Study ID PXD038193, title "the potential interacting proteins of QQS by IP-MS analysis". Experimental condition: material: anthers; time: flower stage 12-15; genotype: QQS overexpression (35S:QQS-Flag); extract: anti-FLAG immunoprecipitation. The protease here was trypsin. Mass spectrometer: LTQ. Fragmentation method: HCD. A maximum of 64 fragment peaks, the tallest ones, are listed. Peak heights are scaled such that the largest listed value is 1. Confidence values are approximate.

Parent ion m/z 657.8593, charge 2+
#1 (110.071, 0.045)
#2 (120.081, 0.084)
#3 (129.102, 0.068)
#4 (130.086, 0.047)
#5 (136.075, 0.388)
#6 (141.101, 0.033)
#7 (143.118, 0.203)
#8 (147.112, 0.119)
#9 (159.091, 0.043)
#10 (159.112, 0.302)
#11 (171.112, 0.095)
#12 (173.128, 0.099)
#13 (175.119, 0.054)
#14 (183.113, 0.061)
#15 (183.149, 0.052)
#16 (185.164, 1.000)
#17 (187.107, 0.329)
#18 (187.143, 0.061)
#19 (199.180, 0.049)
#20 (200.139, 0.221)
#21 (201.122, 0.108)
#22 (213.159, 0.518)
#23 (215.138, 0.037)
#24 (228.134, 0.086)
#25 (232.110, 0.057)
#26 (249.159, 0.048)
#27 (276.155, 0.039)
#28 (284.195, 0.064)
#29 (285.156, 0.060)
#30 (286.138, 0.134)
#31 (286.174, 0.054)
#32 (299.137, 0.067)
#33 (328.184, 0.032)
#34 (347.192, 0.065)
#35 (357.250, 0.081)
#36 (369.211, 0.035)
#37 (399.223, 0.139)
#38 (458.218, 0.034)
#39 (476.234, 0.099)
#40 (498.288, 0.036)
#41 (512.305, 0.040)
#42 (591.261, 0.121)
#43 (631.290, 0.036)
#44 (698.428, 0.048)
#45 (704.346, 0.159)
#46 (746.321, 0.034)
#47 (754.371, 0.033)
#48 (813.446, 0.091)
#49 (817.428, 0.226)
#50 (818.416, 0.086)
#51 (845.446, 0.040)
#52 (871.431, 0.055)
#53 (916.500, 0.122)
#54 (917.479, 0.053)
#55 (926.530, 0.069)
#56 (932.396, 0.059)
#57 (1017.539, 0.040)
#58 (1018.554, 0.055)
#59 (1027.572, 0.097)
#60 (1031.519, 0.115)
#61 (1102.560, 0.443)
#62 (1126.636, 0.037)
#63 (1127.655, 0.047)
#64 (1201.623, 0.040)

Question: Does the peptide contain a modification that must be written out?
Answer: The answer is no.

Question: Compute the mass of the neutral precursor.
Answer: 1313.704 Da. Working: subtract the proton mass 1.00728 from the m/z, then multiply by 2.

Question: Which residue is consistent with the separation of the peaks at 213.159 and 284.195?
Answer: Peak-to-peak difference 71.036; matches alanine (A), residue mass 71.037.

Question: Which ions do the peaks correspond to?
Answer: 147.112 (y1 +K), 276.155 (y2 +E), 347.192 (y3 +A), 476.234 (y4 +E), 591.261 (y5 +D), 704.346 (y6 +L), 817.428 (y7 +L), 916.500 (y8 +V), 1031.519 (y9 +D), 1102.560 (y10 +A), 1201.623 (y11 +V), 213.159 (b2 +LV), 284.195 (b3 +A), 399.223 (b4 +D), 498.288 (b5 +V), 129.102 (y1-18), 130.086 (y1-17), 458.218 (y4-18), 185.164 (a2), 143.118 (VA-28 internal), 171.112 (VA internal), 286.138 (VAD internal), 328.184 (DVL internal)

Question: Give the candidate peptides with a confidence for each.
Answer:
* LVADVLLDEAEK	confident, 99%
Apparently also in the isolation window: SVVTLDLNNPLK, 2+, precursor 656.88. Ions: 187.107 (b2), 286.174 (b3), 357.250 (y3), 813.446 (y7), 926.530 (y8), 1027.572 (y9), 1126.636 (y10)